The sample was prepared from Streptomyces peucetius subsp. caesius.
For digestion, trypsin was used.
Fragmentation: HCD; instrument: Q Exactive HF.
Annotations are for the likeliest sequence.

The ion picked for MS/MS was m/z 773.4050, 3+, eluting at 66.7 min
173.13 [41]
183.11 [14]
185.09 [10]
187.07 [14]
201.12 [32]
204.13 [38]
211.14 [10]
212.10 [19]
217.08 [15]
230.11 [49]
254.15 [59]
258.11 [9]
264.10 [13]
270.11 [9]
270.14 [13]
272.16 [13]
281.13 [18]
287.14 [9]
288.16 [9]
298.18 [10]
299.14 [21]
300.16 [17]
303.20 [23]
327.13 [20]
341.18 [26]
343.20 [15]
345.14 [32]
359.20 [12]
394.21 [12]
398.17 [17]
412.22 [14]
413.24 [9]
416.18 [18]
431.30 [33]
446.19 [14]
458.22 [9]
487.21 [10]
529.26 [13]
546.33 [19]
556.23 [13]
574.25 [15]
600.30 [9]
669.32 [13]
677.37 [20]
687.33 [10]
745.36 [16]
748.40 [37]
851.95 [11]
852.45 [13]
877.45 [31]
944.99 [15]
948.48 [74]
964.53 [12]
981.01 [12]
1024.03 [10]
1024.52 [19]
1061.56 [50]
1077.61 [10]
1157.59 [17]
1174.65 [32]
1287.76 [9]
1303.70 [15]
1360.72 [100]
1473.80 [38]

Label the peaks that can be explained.
y2 204.13 | y3 303.20 | y4 431.30 | y6 677.37 | y7 748.40 | y8 877.45 | y9 948.48 | y10 1061.56 | y11 1174.65 | y12 1303.70 | y13 1360.72 | y14 1473.80 | y16(2+) 851.95 | y18(2+) 944.99 | y20(2+) 1024.03 | b3 272.16 | b3-18 254.15 | b4-18 341.18 | b5-18 412.22 | internal-SI-28 173.13 | internal-SI-18 183.11 | internal-AD 187.07 | internal-SI 201.12 | internal-TQ-18 212.10 | internal-DT 217.08 | internal-TQ 230.11 | internal-AAD 258.11 | internal-SIS-18 270.14 | internal-SIS 288.16 | internal-IGE 300.16 | internal-DTQ-18 327.13 | internal-TQI 343.20 | internal-DTQ 345.14 | internal-IGEL 413.24 | internal-ADTQ 416.18 | internal-DTQI 458.22 | y16(2+)+i 852.45 | y20(2+)+i 1024.52

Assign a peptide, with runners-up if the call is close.
ASISAADTQIGELIAEAMDKVGK, 0.99